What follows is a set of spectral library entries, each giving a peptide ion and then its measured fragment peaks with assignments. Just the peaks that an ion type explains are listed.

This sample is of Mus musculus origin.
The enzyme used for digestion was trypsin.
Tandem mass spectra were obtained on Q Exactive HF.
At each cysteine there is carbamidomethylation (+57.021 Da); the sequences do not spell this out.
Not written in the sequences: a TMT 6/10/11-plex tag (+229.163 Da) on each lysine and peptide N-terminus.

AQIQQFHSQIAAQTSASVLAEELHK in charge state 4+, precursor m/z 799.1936
(101.072 220) imm. Q
(110.072 940) imm. H
(120.081 286) imm. F
(185.129 72) IA internal
(200.103 98) AQ internal
(201.087 81) AE internal
(216.098 109) SQ internal
(230.171 910) intact tag
(257.171 263) y2^2
(273.213 64) a1
(301.208 124) b1
(330.130 66) AEE internal
(376.276 1000) y1
(429.266 288) b2
(513.336 856) y2
(541.802 249) b7^2
(542.351 215) b3
(576.312 166) b8-H2O^2
(585.319 337) b8^2
(626.419 313) y3
(640.342 353) b9-H2O^2
(649.347 670) b9^2
(670.410 294) b4
(697.381 62) b10-NH3^2
(705.889 584) b10^2
(732.404 63) b11-H2O^2
(732.901 65) b11-NH3^2
(741.409 709) b11^2
(755.463 208) y4
(776.927 461) b12^2
(840.956 229) b13^2
(882.474 84) b14-H2O^2
(884.506 224) y5
(917.541 67) a6
(945.537 451) b6
(955.545 322) y6
(1005.026 122) b17-H2O^2
(1068.627 200) y7
(1082.602 88) b7
(1254.730 64) y9
Probability correct: 99%

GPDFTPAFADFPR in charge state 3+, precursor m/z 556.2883
(112.087 42) imm. R-NH3
(120.081 750) imm. F
(141.102 188) PA-CO internal
(158.093 71) y1-NH3
(169.097 178) PA internal
(175.119 278) y1
(191.118 53) AF-CO internal
(219.114 43) AF internal
(230.170 346) intact tag
(255.146 183) y2-NH3
(272.173 86) y2
(287.192 108) b1
(316.166 53) PAF internal
(334.140 56) FAD internal
(402.214 47) y3-NH3
(419.241 346) y3
(452.222 56) y8-NH3^2
(499.272 1000) b3
(534.269 66) y4
(605.305 113) y5
(618.346 105) a4
(646.341 268) b4
(719.395 90) a5
(729.377 86) b5-H2O
(747.389 112) b5
(752.374 174) y6
(823.411 133) y7
(920.464 161) y8
Probability correct: 99%

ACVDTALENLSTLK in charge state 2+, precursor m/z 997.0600
(133.043 25) imm. C(cam)
(230.170 1000) intact tag
(243.134 28) LE internal
(244.093 29) EN internal
(273.213 166) a1
(301.207 254) b1
(376.276 479) y1
(433.244 105) a2
(461.238 236) b2
(489.361 193) y2
(532.313 104) a3
(560.306 72) b3
(590.408 121) y3
(675.334 412) b4
(677.439 127) y4
(748.392 36) a5
(776.382 205) b5
(790.524 55) y5
(819.428 58) a6
(829.407 37) b6-H2O
(847.419 251) b6
(904.569 78) y6
(960.504 108) b7
(988.544 48) p-NH3^2
(1033.611 40) y7
(1089.548 121) b8
(1146.692 40) y8
(1203.592 89) b9
(1316.668 41) b10
(1318.776 26) y10
Probability correct: 99%

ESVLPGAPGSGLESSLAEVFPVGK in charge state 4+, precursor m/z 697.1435
(102.055 58) imm. E
(120.081 363) imm. F
(155.082 226) PG internal
(169.134 190) PV-CO internal
(185.129 23) LA internal
(197.129 54) PV internal
(201.087 79) AE internal
(201.124 27) SL internal
(224.103 29) PGS-H2O internal
(226.119 94) PGA internal
(230.170 201) intact tag
(242.114 55) PGS internal
(299.135 63) PGSG internal
(300.155 28) GLE internal
(315.213 169) y4^2
(331.218 24) a1
(359.213 89) b1
(376.276 120) y1
(388.747 30) y5^2
(412.219 80) PGSGL internal
(418.249 26) a2
(433.297 705) y2
(446.245 265) b2
(517.319 179) a3
(527.303 66) b3-H2O
(532.366 311) y3
(541.262 137) PGSGLE internal
(545.314 662) b3
(629.419 960) y4
(658.398 1000) b4
(755.451 31) b5
(776.488 218) y5
(812.473 339) b6
(855.514 144) a7
(875.555 41) y6
(883.510 446) b7
(1075.638 27) y8
Probability correct: 99%

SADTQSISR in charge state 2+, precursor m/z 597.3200
(101.071 122) imm. Q
(112.088 242) imm. R-NH3
(158.093 330) y1-NH3
(173.129 114) SI-CO internal
(175.119 901) y1
(201.124 71) SI internal
(202.119 63) TQ-CO internal
(230.114 148) TQ internal
(230.171 808) intact tag
(245.125 318) y2-NH3
(262.151 149) y2
(289.208 133) a1
(299.136 78) TQS-H2O internal
(317.145 79) TQS internal
(317.203 248) b1
(360.245 73) a2
(375.236 69) y3
(388.240 196) b2
(462.268 91) y4
(503.267 1000) b3
(586.304 118) b4-H2O
(588.315 171) p-H2O^2
(590.324 73) y5
(604.315 326) b4
(673.363 103) y6-H2O
(691.375 988) y6
(704.378 117) a5
(732.374 413) b5
(791.412 160) a6
(801.396 376) b6-H2O
(806.400 85) y7
(819.406 489) b6
(877.441 137) y8
Probability correct: 99%